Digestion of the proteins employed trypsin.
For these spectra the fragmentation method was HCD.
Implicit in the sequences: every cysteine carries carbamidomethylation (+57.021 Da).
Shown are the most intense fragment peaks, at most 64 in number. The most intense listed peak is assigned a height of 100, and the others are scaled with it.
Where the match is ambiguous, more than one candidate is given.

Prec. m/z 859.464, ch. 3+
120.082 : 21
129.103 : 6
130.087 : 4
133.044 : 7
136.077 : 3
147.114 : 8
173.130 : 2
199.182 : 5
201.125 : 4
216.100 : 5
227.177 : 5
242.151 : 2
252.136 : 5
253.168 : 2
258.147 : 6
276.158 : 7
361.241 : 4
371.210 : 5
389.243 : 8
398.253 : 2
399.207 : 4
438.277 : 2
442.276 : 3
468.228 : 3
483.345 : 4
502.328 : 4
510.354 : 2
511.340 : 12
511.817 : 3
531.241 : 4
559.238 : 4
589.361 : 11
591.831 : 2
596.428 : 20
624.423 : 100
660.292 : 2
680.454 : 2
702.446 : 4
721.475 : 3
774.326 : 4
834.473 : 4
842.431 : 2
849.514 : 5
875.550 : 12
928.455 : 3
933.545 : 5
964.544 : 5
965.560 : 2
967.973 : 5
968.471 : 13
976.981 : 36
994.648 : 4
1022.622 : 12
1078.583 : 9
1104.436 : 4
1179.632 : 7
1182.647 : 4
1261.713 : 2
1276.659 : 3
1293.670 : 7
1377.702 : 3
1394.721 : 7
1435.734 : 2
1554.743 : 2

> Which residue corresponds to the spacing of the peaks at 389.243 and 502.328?
The gap is 113.085, which matches leucine or isoleucine (L/I), residue mass 113.084.

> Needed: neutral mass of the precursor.
Taking the proton mass 1.00728 off the m/z and then multiplying by 3 gives 2575.370 Da.

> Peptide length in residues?
It has 22 residues.

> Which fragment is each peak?
b(5) at 624.423 | y(17)++ at 976.981 | F immonium at 120.082 | a(5) at 596.428 | y(17)-NH3++ at 968.471 | b(4) at 511.340 | b(9) at 1022.622 | b(8) at 875.550 | y(5) at 589.361 | y(9) at 1078.583 | y(3) at 389.243 | y(1) at 147.114 | y(11) at 1293.670 | y(12) at 1394.721 | y(2) at 276.158 | y(10) at 1179.632 | C(cam) immonium at 133.044 | y(2)-H2O at 258.147 | y(1)-H2O at 129.103 | internal TN at 216.100 | internal II-CO at 199.182 | internal II at 227.177 | internal PPG at 252.136 | y(7) at 849.514 | y(8) at 964.544 | y(17)-H2O++ at 967.973 | internal PPGFC at 559.238 | b(10) at 1182.647 | y(4) at 502.328 | a(4) at 483.345 | y(1)-NH3 at 130.087 | y(6) at 702.446 | internal PPGF at 399.207 | b(6)++ at 361.241 | internal LS at 201.125 | b(6) at 721.475 | y(12)-NH3 at 1377.702 | y(16)++ at 928.455 | b(9)++ at 511.817 | y(11)-NH3 at 1276.659 | internal LS-CO at 173.130 | b(8)++ at 438.277 | y(13) at 1554.743 | b(3) at 398.253 | b(2)-NH3 at 253.168 | b(10)++ at 591.831 | internal QI at 242.151

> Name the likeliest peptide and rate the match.
IRQIIPPGFCTNTNDFLSLLEK
How sure: confident
Close rivals: nothing close

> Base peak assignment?
What appears at m/z 624.423 is b(5), namely the first 5 residues (IRQII), charge 1+.